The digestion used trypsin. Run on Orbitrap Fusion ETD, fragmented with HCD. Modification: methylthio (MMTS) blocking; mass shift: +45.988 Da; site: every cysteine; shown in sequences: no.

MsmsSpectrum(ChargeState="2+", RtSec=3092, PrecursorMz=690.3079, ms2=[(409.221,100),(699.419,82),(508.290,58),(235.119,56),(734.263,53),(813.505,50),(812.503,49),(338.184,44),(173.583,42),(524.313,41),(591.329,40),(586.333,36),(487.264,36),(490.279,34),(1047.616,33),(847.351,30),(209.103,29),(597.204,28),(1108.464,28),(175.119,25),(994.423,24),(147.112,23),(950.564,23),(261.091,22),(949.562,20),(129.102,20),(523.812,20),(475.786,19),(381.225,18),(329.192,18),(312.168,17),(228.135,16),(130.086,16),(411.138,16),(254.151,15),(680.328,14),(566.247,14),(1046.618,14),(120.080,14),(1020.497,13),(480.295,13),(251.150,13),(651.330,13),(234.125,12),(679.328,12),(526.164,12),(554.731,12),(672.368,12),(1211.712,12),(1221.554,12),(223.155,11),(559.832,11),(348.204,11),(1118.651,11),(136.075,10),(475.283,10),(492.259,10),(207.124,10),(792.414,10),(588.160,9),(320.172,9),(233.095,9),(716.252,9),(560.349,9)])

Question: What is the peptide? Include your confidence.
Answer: {"GTINFLHADCDK": 0.99}

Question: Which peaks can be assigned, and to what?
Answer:
120.080 → imm. F
129.102 → y1-H2O
130.086 → y1-NH3
147.112 → y1
254.151 → b3-H2O
411.138 → y3
526.164 → y4
554.731 → y9++
597.204 → y5
716.252 → y6-H2O
734.263 → y6
847.351 → y7
994.423 → y8
1108.464 → y9
1221.554 → y10